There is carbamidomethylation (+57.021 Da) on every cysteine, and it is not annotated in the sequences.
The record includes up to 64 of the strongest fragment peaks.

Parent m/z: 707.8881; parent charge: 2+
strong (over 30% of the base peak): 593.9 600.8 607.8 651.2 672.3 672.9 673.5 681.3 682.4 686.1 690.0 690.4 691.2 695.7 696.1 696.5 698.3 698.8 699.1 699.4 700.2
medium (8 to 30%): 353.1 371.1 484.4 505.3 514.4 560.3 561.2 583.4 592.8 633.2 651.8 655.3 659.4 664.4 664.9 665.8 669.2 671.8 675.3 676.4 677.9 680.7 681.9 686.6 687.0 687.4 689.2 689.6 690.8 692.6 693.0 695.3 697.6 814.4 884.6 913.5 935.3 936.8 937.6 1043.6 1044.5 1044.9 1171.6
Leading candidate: SLTSLVNGERNPK 99%
Mods: none; Calculated mass: 1413.7576 Da; Error: +2.9 ppm; Cleavages seen: 6 of 12; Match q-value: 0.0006; Measured neutral mass: 1413.762 Da; Residues whose order the peaks leave open: T3-L5, N7-E9, R10-N11, P12-K13
Peak annotations:
698.8,precursor-H2O²⁺
607.8,y11²⁺
913.5,y8
814.4,y7
583.4,b6-H2O
514.4,y4
664.4,y12²⁺
1171.6,b11
371.1,b4-H2O
484.4,b5-H2O

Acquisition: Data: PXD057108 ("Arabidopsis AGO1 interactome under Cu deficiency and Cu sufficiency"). Species sampled: Arabidopsis thaliana. Sample details: strain: Col-0; material: seedlings; time: 12 days growth; extract: Strep-Tactin affinity purification of TST-AGO1 complexes. Peptides were produced with trypsin as the protease. Instrument and fragmentation method: Orbitrap Fusion, CID. Fragment masses are of low resolution, good to about 0.5 m/z.